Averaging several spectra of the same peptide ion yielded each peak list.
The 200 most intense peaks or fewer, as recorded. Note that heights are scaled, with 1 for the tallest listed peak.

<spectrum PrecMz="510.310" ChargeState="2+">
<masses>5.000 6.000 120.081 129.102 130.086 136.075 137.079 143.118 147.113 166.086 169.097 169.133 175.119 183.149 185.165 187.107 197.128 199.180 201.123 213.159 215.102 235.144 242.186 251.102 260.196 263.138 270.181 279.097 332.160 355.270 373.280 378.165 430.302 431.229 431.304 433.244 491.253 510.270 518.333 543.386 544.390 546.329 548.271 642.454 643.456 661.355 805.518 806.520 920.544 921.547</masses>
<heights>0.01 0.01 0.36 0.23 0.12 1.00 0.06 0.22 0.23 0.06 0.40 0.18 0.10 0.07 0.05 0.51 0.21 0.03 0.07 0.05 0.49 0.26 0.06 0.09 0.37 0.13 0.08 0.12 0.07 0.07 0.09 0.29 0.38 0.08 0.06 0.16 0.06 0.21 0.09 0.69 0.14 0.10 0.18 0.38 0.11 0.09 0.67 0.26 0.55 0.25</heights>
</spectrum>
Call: VDYVLGILK
Estimated probability: 99%
Modified residues: none; Molecular formula: C49H82N10O13; Bond coverage: 8 of 8; Protein's organism: Escherichia coli; Residues the ladder does not order: none
Marked peaks: 147.113 -> y1 | 260.196 -> y2 | 373.280 -> y3 | 430.302 -> y4 | 543.386 -> y5 | 642.454 -> y6 | 805.518 -> y7 | 920.544 -> y8 | 215.102 -> b2 | 378.165 -> b3 | 129.102 -> y1-H2O | 130.086 -> y1-NH3 | 242.186 -> y2-H2O | 355.270 -> y3-H2O | 187.107 -> a2 | 185.165 -> int. VL-CO | 213.159 -> int. VL | 235.144 -> int. YV-CO | 251.102 -> int. DY-CO | 263.138 -> int. YV | 270.181 -> int. VLG | 279.097 -> int. DY | 433.244 -> int. YVLG | 491.253 -> int. DYVL | 136.075 -> imm Y | 137.079 -> imm Y+i | 431.304 -> y4+i | 544.390 -> y5+i | 643.456 -> y6+i | 806.520 -> y7+i | 921.547 -> y8+i

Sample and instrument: The biological material was derived from Escherichia coli. Acquired with HCD fragmentation.